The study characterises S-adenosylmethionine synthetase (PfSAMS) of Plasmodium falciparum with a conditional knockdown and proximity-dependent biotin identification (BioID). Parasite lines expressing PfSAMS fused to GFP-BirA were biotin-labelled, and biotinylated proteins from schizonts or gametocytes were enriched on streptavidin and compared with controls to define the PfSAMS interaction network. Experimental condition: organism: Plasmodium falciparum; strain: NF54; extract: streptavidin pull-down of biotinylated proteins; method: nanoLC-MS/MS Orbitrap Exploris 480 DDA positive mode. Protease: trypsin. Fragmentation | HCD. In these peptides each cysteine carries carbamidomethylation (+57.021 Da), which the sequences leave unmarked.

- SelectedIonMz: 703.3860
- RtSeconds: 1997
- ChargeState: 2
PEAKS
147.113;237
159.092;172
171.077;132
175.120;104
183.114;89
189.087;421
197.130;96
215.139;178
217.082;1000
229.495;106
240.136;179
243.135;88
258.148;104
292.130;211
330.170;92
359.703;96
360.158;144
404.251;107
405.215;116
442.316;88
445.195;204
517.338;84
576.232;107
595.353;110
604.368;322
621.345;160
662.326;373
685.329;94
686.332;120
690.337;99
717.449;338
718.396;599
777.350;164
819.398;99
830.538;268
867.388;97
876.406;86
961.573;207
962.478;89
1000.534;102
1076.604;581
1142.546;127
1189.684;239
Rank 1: SEIDMLLSLKEK, probability 99%
PTMs: none | Monoisotopic mass: 1404.7534 Da | Mass error: +2.9 ppm | Observed mass: 1404.757 Da
Fragment assignments: 217.08 [b2], 1076.60 [y9], 189.09 [a2], 717.45 [y6], 604.37 [y5], 830.54 [y7], 1189.68 [y10], 147.11 [y1], 961.57 [y8], 445.20 [b4], 215.14 [int. EI-CO], 360.16 [int. IDM], 595.35 [y10^2+], 404.25 [y3], 576.23 [b5], 258.15 [y2-H2O], 330.17 [b3], 243.14 [int. EI], 517.34 [y4]